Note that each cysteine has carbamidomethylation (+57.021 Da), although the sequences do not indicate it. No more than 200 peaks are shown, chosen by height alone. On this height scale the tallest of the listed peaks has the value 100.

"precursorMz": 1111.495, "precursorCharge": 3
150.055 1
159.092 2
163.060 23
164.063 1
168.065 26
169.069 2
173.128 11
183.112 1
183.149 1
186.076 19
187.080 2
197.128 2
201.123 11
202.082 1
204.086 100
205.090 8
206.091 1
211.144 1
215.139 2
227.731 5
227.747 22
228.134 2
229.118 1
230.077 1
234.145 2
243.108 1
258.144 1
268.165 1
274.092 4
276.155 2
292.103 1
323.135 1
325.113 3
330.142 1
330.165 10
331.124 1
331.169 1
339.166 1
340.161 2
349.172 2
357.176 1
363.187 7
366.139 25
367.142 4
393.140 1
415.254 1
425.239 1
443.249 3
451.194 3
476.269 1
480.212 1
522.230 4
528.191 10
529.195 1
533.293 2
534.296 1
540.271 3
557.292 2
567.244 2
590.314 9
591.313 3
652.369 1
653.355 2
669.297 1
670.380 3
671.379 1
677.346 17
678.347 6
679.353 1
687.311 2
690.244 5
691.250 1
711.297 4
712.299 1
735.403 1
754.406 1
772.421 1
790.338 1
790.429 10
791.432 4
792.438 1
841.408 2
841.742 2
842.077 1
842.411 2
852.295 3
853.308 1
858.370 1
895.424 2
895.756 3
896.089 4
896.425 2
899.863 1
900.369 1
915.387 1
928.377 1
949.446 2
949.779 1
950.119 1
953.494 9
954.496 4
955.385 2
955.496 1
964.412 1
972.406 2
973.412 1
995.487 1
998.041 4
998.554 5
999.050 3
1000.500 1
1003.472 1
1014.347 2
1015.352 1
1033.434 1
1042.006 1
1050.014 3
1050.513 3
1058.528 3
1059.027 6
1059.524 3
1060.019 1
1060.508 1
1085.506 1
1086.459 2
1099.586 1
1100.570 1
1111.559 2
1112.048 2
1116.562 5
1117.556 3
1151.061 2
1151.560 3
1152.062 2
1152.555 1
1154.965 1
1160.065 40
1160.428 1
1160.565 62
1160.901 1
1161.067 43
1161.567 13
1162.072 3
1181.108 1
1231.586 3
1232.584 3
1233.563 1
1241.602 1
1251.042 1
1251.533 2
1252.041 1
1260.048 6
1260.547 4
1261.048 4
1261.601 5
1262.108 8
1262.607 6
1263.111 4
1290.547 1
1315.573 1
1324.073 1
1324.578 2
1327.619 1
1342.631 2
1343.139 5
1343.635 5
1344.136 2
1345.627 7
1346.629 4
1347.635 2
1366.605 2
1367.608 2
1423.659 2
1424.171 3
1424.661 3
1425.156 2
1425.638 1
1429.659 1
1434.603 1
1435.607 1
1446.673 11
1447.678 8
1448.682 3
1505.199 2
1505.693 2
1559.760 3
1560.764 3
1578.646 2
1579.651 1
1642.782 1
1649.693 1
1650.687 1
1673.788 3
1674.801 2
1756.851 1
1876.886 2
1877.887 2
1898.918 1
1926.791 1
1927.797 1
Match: TVEINLTNDYYLSGGLSEK with an N-glycan of about 1216 Da, composition not settled, strong, 90%
Observed mass: 3331.463 Da
Peak labels: 204.086 oxonium HexNAc; 1160.565 Y1^2 iso1; 1161.067 Y1^2 iso2; 1160.065 Y1^2; 168.065 oxonium HexNAc-2H2O; 366.139 oxonium HexHexNAc; 186.076 oxonium HexNAc-H2O; 677.346 y7; 1161.567 Y1^2 iso3; 173.128 a2; 201.123 b2; 1446.673 y13; 790.429 y8; 528.191 oxonium Hex2HexNAc; 330.165 b3; 953.494 y9; 590.314 y6; 1262.108 Y2^2 iso1; 205.090 oxonium HexNAc iso1; 1447.678 y13 iso1; 363.187 y3; 1345.627 y12; 1262.607 Y2^2 iso2; 678.347 y7 iso1; 1059.027 Y0^2 iso1; 1261.601 Y2^2; 1343.139 Y3^2 iso1; 1116.562 y10; 1343.635 Y3^2 iso2; 1346.629 y12 iso1; 791.432 y8 iso1; 954.496 y9 iso1; 1263.111 Y2^2 iso3; 896.089 Y3^3 iso2; 367.142 oxonium HexHexNAc iso1; 1424.661 Y4^2 iso2; 1059.524 Y0^2 iso2; 670.380 b6; 1231.586 y11; 1559.760 y14; 1560.764 y14 iso1; 1232.584 y11 iso1; 1448.682 y13 iso2; 1058.528 Y0^2; 540.271 b5-NH3; 895.756 Y3^3 iso1; 591.313 y6 iso1; 1673.788 y15; 1424.171 Y4^2 iso1; 443.249 b4; 533.293 y5; 197.128 int. LT-H2O; 841.742 Y2^3 iso1; 1342.631 Y3^2; 215.139 int. LT; 169.069 oxonium HexNAc-2H2O iso1; 1347.635 y12 iso2; 1674.801 y15 iso1; 841.408 Y2^3; 557.292 b5; 1423.659 Y4^2; 896.425 Y3^3 iso3; 842.411 Y2^3 iso3; 228.134 int. IN; 895.424 Y3^3; 1344.136 Y3^2 iso3; 187.080 oxonium HexNAc-H2O iso1; 1425.156 Y4^2 iso3; 276.155 y2; 653.355 b6-NH3; 393.140 int. NDY; 792.438 y8 iso2; 476.269 y4; 357.176 int. EIN; 842.077 Y2^3 iso2; 331.169 b3 iso1; 652.369 b6-H2O; 230.077 int. ND; 529.195 oxonium Hex2HexNAc iso1; 331.124 int. TND; 1060.019 Y0^2 iso3; 258.144 y2-H2O; 534.296 y5 iso1; 339.166 int. EIN-H2O; 679.353 y7 iso2; 1327.619 y12-H2O; 206.091 oxonium HexNAc iso2; 671.379 b6 iso1; 202.082 int. SGG; 955.496 y9 iso2; 229.118 int. VE; 415.254 a4

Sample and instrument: Digestion: trypsin. Precursor fragmentation: HCD.